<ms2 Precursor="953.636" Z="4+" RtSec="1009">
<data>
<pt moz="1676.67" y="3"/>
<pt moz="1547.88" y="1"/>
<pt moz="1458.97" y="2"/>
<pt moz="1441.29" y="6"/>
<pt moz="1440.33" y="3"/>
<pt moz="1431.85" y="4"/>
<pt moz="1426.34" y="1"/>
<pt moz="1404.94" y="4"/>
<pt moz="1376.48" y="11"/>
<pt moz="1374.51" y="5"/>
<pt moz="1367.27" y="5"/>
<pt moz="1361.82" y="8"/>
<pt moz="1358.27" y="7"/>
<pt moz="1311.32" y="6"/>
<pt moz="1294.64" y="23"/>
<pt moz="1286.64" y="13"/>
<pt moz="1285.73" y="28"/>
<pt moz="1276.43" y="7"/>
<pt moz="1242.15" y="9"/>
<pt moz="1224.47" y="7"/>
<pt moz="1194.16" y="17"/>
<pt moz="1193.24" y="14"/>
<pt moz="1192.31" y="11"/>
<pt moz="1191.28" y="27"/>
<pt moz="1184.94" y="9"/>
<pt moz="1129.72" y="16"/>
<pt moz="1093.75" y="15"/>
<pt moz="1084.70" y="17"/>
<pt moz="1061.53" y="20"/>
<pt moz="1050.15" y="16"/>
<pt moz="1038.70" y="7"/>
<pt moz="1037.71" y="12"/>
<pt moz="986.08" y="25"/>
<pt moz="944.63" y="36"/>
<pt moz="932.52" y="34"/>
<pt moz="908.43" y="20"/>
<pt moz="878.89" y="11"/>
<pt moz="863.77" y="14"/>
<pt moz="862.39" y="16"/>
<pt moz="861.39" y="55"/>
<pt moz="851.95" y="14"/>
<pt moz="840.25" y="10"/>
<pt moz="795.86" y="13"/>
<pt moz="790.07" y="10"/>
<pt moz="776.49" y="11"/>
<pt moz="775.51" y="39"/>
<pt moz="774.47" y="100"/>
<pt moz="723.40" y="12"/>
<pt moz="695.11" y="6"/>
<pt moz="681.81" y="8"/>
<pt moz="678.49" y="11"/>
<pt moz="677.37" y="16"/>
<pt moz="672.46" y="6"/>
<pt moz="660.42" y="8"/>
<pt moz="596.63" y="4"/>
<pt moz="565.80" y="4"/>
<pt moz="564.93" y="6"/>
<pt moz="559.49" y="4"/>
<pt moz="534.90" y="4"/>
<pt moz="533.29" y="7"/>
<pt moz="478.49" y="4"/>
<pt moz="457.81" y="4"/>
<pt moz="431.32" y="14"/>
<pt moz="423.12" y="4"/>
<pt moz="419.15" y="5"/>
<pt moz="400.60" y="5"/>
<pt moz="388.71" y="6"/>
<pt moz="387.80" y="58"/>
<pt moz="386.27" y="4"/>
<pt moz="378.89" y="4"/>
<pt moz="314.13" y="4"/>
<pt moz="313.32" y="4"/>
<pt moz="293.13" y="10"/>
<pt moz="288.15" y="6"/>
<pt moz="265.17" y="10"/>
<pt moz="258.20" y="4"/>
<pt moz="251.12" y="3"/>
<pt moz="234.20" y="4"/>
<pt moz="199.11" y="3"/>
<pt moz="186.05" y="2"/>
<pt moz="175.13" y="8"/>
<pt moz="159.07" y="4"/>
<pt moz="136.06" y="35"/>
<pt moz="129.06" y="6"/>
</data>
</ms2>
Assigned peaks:
175.13: y(1)
533.29: y(4)
677.37: y(6)
774.47: y(7)
387.80: y(7)^2
861.39: y(8)
932.52: y(9)
1061.53: y(10)
1224.47: y(11)
293.13: b(2)
1050.15: b(18)^2
863.77: b(23)^3
1376.48: b(24)^2
386.27: y(3)-H2O
660.42: y(6)-NH3
419.15: b(4)-H2O
1084.70: b(19)-H2O^2
1242.15: b(22)-H2O^2
1285.73: b(23)-H2O^2
265.17: a(2)
431.32: y(8)^2 or b(8)-H2O^2
723.40: a(7) or b(19)-H2O^3
986.08: y(18)^2 or b(17)^2
1093.75: b(19)^2 or y(20)^2
1184.94: b(21)-NH3^2 or b(21)-H2O^2
1294.64: b(23)^2 or y(12)-NH3
136.06: Y immonium
775.51: y(7) 13C
Hits:
- EYGSQEGKHEYDDSSEEQSAEDSYEASPGSETQR, probability 90%
Molecular formula: C154H223N43O71
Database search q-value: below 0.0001
Source protein: RNA-binding protein 10 (Rbm10, Q99KG3)
Taxon: Mus musculus

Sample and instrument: The analysed material came from Mus musculus. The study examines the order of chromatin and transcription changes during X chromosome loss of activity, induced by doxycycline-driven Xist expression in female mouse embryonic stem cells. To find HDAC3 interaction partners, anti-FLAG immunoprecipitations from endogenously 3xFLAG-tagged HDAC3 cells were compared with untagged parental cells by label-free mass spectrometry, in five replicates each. Recorded for this sample: strain: TX1072 female embryonic stem cell line or derived clone; material: embryonic stem cell nuclear extract; extract: anti-FLAG immunoprecipitation, on-bead digest. Proteins were digested with trypsin. The instrument in this experiment was Orbitrap Fusion; ions were fragmented by HCD. Fragment masses are of low resolution, good to about 0.5 m/z.